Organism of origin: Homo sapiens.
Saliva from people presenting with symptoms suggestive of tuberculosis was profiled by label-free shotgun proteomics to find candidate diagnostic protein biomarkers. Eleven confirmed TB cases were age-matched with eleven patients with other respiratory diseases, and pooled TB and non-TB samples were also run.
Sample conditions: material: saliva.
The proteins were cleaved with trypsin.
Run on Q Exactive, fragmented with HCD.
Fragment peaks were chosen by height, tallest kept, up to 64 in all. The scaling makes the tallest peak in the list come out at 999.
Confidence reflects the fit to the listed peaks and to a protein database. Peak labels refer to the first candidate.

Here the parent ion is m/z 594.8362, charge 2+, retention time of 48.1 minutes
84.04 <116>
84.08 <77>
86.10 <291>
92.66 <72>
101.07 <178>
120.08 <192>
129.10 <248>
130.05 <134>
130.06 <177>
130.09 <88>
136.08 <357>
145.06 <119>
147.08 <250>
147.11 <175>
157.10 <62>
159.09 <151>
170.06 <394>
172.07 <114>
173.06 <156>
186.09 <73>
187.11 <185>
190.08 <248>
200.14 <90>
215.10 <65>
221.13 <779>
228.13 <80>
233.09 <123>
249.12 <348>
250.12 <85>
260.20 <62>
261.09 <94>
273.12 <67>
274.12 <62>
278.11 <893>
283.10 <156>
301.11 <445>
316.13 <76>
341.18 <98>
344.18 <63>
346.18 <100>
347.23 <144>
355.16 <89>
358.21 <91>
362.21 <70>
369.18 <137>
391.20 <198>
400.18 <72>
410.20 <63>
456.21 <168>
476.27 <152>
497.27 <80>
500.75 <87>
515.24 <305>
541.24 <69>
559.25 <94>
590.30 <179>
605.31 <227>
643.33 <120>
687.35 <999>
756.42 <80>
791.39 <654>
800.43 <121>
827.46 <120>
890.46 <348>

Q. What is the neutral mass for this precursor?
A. By the relation M = (m/z − 1.00728) × 2, M is 1187.658 Da.

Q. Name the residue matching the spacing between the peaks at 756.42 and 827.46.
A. Here the gap is 71.04, a match for alanine (A) with its residue mass of 71.04.

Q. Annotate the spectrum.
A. y1 +Q at 147.08; y5 at 515.24; y6 +K at 643.33; y7 +I at 756.42; y8 +A at 827.46; b2 +TF at 249.12; b3 +I at 362.21; y1-NH3 at 130.05; y2-H2O at 228.13; y4-H2O at 400.18; a2 at 221.13; internal KPD at 341.18; internal PDGV at 369.18; Imm-Q-NH3 at 84.04; Imm-K-NH3 at 84.08; Imm-L/I at 86.10; Imm-Q at 101.07; Imm-F at 120.08

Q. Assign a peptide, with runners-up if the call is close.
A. TFIAIKPDGVQ (very strong)

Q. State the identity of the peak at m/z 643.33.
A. It is y6 at m/z 643.33: the last 6 residues (KPDGVQ), charge 1+.

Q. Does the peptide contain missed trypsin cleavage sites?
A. None.

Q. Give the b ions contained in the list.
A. b2 and b3.

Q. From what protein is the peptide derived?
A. Nucleoside diphosphate kinase A (NME1, P15531), residues 7 to 17; number of other genes with the same peptide: 1.